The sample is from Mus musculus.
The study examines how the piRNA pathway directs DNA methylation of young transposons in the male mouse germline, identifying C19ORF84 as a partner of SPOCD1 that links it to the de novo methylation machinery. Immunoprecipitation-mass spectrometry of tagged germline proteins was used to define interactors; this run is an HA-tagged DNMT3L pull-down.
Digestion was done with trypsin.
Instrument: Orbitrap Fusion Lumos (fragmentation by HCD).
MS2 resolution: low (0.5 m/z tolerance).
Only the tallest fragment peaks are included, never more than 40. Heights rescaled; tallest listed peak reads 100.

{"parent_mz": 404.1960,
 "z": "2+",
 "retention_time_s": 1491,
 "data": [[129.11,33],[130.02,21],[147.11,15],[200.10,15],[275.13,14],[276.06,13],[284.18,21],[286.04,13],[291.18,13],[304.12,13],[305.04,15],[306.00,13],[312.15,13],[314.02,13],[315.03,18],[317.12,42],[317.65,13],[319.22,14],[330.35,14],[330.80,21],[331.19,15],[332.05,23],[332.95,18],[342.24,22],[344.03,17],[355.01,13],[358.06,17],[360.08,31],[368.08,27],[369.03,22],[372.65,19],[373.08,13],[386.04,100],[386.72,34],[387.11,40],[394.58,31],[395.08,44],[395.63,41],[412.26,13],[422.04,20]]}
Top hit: KAC[Carbamidomethyl]MLGQ, moderate
Fragment assignments: 395.08 = precursor-18^2; 317.12 = y(3); 129.11 = y(1)-18; 360.08 = b(3); 332.05 = a(3); 147.11 = y(1); 200.10 = b(2)